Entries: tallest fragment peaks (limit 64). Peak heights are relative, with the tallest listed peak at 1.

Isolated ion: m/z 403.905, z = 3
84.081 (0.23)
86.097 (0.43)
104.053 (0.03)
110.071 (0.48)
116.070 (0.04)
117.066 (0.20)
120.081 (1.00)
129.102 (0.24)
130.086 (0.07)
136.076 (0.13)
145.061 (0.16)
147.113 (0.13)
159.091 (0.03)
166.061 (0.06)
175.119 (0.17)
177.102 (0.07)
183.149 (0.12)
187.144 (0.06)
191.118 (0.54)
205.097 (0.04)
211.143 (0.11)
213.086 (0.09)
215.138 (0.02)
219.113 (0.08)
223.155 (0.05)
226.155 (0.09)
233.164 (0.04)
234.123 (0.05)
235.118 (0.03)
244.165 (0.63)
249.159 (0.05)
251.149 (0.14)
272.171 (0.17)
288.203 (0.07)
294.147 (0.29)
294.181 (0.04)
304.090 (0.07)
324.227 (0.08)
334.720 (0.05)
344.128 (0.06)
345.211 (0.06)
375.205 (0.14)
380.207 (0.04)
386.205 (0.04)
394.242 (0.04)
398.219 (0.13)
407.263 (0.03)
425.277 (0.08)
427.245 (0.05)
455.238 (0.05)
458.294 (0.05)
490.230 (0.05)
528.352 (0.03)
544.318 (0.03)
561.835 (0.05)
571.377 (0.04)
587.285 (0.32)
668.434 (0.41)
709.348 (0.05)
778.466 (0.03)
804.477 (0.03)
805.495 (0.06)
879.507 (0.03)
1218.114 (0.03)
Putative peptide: SGFIHPIITPK, 0.99
Modifications: none | Chemical formula: C58H92N14O14 | Theoretical neutral mass: 1208.6917 Da | Intensity explained: 65% | Bonds covered: 9 of 10
What each peak is:
84.081: immonium K-NH3
86.097: immonium L/I
110.071: immonium H
117.066: a2
120.081: immonium F
129.102: y1-H2O
130.086: y1-NH3
145.061: b2
147.113: y1
177.102: GF-CO internal
183.149: PI-CO internal
187.144: IT-CO internal
205.097: GF internal
211.143: PI internal
215.138: IT internal
223.155: IH-CO internal
226.155: y2-H2O
235.118: HP internal
244.165: y2
251.149: IH internal
324.227: PII internal
334.720: y6 2+
345.211: y3
394.242: y7-H2O 2+
398.219: FIH internal
425.277: PIIT internal
455.238: GFIH internal
458.294: y4
561.835: y10 2+
571.377: y5
668.434: y6
805.495: y7

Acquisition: This sample is of Maribacter sp. MAR_2009_72 origin. Sample details: strain: MAR_2009_72 (DSM 29384); material: cells; medium: HaHa_100V with 0.3 g/L casamino acids; treatment: galactose; dose: 2 g/L; time: harvest at OD600 0.25. The digesting enzyme was trypsin. Tandem mass spectra were obtained on Q Exactive HF by means of HCD fragmentation.